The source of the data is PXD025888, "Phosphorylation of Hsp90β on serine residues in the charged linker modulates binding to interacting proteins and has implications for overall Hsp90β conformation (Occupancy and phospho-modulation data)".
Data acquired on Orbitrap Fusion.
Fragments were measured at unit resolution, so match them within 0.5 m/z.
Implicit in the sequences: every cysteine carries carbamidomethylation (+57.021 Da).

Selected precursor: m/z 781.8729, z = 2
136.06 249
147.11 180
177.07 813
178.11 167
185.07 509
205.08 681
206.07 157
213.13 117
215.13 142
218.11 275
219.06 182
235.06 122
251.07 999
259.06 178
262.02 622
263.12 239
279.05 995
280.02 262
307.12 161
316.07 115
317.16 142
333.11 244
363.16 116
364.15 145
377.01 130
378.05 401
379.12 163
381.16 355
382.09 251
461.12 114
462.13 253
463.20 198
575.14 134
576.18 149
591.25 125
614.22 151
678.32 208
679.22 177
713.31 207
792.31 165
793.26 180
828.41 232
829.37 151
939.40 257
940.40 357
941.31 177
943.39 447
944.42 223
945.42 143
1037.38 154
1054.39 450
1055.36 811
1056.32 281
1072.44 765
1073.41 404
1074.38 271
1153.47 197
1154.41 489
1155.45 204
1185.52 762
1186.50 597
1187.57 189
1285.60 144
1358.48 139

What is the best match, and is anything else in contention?
DYVIEDDVNMAIR[Label:13C(6)15N(4)]
Match confidence: firm

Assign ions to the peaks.
a2 (251.07), b2 (279.05), y9 (1072.44), y10 (1185.52), y10 M+1 (1186.50), y1 (185.07), y8 (943.39), y9 M+1 (1073.41), b3 (378.05), imm Y (136.06), y7 (828.41), y8 M+1 (944.42), y6 (713.31), y7 M+1 (829.37), y5 (614.22)

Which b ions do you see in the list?
b2 and b3.